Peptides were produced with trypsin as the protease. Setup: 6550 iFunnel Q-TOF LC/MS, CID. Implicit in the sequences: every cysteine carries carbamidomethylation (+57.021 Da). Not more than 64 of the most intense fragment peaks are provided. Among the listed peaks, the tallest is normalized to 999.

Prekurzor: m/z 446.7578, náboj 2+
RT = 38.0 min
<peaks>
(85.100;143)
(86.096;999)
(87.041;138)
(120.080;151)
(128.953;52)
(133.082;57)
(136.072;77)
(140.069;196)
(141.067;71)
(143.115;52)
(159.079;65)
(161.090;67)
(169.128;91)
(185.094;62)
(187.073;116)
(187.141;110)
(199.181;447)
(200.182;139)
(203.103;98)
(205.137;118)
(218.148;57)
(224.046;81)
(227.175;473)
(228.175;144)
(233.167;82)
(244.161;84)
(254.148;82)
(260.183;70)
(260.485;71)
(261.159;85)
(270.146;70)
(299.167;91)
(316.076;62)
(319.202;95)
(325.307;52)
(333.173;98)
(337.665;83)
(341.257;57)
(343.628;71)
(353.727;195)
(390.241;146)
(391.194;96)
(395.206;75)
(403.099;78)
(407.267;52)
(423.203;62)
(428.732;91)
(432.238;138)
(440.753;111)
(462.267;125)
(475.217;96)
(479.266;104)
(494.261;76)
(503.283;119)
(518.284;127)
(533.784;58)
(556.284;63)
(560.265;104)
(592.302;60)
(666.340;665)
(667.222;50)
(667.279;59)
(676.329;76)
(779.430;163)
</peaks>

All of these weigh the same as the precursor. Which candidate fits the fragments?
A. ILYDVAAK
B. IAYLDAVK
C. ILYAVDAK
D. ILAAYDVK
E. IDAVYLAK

Option C, ILYAVDAK. Matched b and y ions per candidate: 6 for A, 2 for B, 8 for C, 3 for D and 2 for E.

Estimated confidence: highly likely
Fragment matches: 218.148 y2+, 333.173 y3+, 432.238 y4+, 503.283 y5+, 666.340 y6+, 779.430 y7+, 227.175 b2+, 390.241 b3+, 199.181 a2+, 86.096 immonium L/I, 136.072 immonium Y, 200.182 a2+ isotope